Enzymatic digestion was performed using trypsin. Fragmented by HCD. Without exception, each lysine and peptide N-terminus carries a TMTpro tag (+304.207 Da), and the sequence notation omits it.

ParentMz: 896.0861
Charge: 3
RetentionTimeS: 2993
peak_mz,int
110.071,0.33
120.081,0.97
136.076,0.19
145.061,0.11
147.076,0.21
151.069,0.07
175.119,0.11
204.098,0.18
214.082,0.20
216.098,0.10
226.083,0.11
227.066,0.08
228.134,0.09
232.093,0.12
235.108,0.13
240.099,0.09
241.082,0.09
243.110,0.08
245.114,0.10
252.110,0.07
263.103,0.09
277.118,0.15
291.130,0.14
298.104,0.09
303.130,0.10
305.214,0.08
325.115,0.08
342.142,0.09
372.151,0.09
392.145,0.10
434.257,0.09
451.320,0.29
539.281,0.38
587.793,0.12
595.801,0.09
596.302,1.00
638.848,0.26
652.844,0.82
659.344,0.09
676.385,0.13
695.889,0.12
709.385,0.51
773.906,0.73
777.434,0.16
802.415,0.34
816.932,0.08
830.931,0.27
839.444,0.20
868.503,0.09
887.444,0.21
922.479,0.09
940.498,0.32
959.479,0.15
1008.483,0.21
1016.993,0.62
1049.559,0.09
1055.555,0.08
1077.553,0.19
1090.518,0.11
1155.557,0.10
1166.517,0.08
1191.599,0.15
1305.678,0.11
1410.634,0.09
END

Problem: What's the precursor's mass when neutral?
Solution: Computed: 2685.236 Da. Method: (m/z − 1.00728) × 3.

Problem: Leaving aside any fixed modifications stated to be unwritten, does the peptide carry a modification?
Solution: Negative.

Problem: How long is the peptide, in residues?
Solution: Residue count: 22.

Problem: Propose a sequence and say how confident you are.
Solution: EIETYHNLLEGGQEDFESSGAG [very strong]

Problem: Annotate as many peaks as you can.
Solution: 596.302 b7²⁺, 120.081 immonium F, 652.844 b8²⁺, 773.906 b10²⁺, 1016.993 b15²⁺, 709.385 b9²⁺, 539.281 b6²⁺, 802.415 b11²⁺, 110.071 immonium H, 940.498 b5, 830.931 b12²⁺, 147.076 y2, 1008.483 b15-NH3²⁺, 214.082 SSG-H2O internal, 1077.553 b6, 136.076 immonium Y, 204.098 y3, 777.434 b4, 959.479 b14²⁺, 1191.599 b7, 277.118 FE internal, 291.130 y4, 676.385 b3, 235.108 DF-CO internal, 587.793 b7-NH3²⁺, 232.093 SSG internal, 145.061 SG internal, 1090.518 b16²⁺, 216.098 SGA internal, 303.130 SSGA internal, 392.145 EDF internal, 228.134 NL internal, 1049.559 a6, 372.151 EGGQ internal, 263.103 DF internal, 434.257 b1, 922.479 b5-H2O, 305.214 whole tag, 243.110 GGQ internal, 252.110 HN internal